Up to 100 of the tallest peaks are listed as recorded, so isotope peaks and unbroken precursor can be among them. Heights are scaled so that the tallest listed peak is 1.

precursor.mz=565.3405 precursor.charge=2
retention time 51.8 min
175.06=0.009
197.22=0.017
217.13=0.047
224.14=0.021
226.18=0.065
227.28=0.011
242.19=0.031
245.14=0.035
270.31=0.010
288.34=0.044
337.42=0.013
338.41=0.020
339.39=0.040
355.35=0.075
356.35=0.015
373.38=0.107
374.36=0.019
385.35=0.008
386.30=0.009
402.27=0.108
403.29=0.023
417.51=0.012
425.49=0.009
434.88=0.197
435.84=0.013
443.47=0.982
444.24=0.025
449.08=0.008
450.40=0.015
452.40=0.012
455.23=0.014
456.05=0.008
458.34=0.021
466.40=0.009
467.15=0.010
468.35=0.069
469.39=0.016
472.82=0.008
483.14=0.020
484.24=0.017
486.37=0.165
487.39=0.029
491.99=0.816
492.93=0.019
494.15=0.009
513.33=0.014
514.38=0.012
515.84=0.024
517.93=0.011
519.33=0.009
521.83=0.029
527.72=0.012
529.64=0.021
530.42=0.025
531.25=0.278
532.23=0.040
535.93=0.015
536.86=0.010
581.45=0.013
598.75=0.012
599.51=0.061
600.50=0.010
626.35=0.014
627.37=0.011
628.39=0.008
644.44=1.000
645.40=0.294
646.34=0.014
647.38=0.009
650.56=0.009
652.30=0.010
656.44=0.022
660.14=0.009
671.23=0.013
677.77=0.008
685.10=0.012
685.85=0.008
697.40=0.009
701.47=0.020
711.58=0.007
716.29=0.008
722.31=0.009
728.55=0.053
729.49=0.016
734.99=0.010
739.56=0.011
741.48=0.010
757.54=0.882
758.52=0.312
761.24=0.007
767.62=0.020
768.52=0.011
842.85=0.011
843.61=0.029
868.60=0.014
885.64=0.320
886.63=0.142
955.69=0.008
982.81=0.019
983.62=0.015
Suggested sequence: FPKILENLR, probability 0.99
Theoretical neutral mass: 1128.6655 Da
Intensity explained: 83%
Backbone bonds with an ion: 7 of 8
Fragment assignments:
| m/z | ion |
|---|---|
| 288.34 | y2+ |
| 402.27 | y3+ |
| 531.25 | y4+ |
| 644.44 | y5+ |
| 757.54 | y6+ |
| 885.64 | y7+ |
| 443.47 | y7++ |
| 491.99 | y8++ |
| 245.14 | b2+ |
| 373.38 | b3+ |
| 486.37 | b4+ |
| 599.51 | b5+ |
| 728.55 | b6+ |
| 355.35 | b3-H2O+ |
| 468.35 | b4-H2O+ |
| 217.13 | a2+ |
| 458.34 | a4+ |
| 374.36 | b3+ M+1 |
| 403.29 | y3+ M+1 |
| 487.39 | b4+ M+1 |
| 532.23 | y4+ M+1 |
| 600.50 | b5+ M+1 |
| 645.40 | y5+ M+1 |
| 729.49 | b6+ M+1 |
| 758.52 | y6+ M+1 |
| 886.63 | y7+ M+1 |

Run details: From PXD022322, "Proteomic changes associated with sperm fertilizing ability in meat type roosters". Biological source: Gallus gallus. The sample: material: spermatozoa. The proteins had been digested by trypsin. Spectra from LTQ Orbitrap Velos. Fragment tolerance: 0.5 m/z.